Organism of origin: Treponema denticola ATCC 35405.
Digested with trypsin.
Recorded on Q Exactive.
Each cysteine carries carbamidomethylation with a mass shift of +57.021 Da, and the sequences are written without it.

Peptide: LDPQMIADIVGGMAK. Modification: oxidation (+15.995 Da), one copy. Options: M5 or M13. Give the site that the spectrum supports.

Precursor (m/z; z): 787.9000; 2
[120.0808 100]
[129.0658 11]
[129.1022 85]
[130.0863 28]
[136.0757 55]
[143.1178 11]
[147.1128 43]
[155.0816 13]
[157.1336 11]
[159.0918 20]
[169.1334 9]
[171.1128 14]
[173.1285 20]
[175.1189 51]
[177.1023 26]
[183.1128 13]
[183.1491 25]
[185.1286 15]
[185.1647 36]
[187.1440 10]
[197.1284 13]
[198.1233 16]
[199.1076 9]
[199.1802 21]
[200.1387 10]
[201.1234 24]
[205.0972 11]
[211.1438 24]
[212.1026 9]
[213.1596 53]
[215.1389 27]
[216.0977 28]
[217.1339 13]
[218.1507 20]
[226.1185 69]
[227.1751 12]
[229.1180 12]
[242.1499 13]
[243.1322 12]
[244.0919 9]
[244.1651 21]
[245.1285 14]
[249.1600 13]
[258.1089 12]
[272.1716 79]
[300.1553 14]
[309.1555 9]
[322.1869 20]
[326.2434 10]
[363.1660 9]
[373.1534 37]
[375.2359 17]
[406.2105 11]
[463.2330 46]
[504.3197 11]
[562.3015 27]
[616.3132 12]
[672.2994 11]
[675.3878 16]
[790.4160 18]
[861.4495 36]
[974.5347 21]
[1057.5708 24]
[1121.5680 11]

With the modification on M5 there is a fit to y5 at 463.2330, y6 at 562.3015 and y9 at 861.4495; with it on M13 there is not. LDPQM[Oxidation]IADIVGGMAK, modified at M5.

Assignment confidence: very high, 99%
Annotated peaks: 147.11 y1, 218.15 y2, 406.21 y4, 463.23 y5, 562.30 y6, 675.39 y7, 790.42 y8, 861.45 y9, 974.53 y10, 1121.57 y11, 229.12 b2, 129.10 y1-18, 130.09 y1-17, 200.14 y2-18, 1057.57 y11-64, 616.31 y12-18(2+), 201.12 a2, 300.16 IAD internal, 373.15 PQM[Oxidation] internal, 672.30 PQM[Oxidation]IAD internal